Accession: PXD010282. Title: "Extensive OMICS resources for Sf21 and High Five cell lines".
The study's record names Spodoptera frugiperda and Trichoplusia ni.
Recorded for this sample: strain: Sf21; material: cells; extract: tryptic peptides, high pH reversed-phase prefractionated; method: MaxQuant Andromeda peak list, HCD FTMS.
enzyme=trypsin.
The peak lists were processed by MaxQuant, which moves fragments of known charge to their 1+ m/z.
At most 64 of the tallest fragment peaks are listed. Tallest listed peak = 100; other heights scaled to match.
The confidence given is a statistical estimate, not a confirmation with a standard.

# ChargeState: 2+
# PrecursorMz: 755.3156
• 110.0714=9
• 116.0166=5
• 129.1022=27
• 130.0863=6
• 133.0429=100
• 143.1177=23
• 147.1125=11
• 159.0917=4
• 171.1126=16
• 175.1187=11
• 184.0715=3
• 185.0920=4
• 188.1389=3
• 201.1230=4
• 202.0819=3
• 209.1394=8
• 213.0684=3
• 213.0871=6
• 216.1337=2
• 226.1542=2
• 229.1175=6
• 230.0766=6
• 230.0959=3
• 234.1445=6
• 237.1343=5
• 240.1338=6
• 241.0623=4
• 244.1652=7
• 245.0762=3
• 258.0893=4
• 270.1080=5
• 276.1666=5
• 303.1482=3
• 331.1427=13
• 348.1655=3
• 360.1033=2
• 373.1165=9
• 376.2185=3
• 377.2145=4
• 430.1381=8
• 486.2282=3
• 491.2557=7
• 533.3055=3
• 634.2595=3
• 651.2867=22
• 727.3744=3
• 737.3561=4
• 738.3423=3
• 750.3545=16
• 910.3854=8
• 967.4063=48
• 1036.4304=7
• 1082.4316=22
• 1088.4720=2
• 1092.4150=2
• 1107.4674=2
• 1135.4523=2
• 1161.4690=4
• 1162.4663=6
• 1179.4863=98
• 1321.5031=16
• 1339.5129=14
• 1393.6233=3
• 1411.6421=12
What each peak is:
175.1187 y1
276.1666 y2
377.2145 y3
491.2557 y4
651.2867 y5
750.3545 y6
910.3854 y7
967.4063 y8
1082.4316 y9
1179.4863 y10
1339.5129 y11
171.1126 b2
331.1427 b3
634.2595 y5-NH3
1161.4690 y10-H2O
1162.4663 y10-NH3
1321.5031 y11-H2O
143.1177 a2
303.1482 a3
185.0920 internal-PD-CO
213.0871 internal-PD
230.0959 internal-C(+57.02)P-CO
258.0893 internal-C(+57.02)P
270.1080 internal-PDG
373.1165 internal-C(+57.02)PD
430.1381 internal-C(+57.02)PDG
133.0429 C(cam) immonium
Candidates:
1) AVC(+57.02)PDGC(+57.02)VC(+57.02)NTTR [very high]
Modified residues: carbamidomethylation on C3, carbamidomethylation on C7 and carbamidomethylation on C9 | Molecular formula: C57H96N20O22S3 | Monoisotopic mass: 1508.6170 Da | Backbone bonds with an ion: 11 of 12 | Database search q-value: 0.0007 | Observed mass: 1508.617 Da | Order not shown by the fragments: A1-V2